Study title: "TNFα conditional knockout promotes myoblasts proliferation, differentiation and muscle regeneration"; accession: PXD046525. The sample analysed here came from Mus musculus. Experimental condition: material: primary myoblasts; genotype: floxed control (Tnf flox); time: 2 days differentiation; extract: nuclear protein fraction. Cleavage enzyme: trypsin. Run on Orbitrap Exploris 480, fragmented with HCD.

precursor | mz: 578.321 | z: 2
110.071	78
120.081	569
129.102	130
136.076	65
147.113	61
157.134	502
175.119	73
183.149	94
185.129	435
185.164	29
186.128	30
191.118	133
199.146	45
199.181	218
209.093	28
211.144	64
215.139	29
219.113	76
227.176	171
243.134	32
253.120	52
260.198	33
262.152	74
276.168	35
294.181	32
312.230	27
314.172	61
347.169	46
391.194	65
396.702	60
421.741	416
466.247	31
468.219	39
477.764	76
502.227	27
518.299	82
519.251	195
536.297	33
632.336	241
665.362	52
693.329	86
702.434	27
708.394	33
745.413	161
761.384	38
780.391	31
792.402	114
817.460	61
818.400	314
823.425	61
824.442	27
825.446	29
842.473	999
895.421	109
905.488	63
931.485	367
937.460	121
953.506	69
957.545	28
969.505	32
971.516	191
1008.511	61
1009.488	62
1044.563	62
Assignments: 842.473 (y7), 157.134 (a2), 185.129 (b2), 421.741 (y7++), 632.336 (y5), 199.181 (int(LL-CO)), 519.251 (y4), 971.516 (y8), 227.176 (int(LL)), 183.149 (int(PL-CO)), 262.152 (y2), 175.119 (y1), 953.506 (y8-H2O), 391.194 (y3), 211.144 (int(PL)), 314.172 (b3), 243.134 (int(LE)), 215.139 (int(LE-CO)), 825.446 (y7-NH3), 502.227 (y4-NH3)
Ranked matches: {"ALEPLLQESR": "99%"}
Elemental formula: C50H86N14O17
Intensity explained: 52%
Bonds covered: 7 of 9
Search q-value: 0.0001
Source protein: Pentraxin-related protein PTX3 (Ptx3, P48759)
Taxon: Mus musculus
Residues the ladder does not order: A1-L2, P4-L5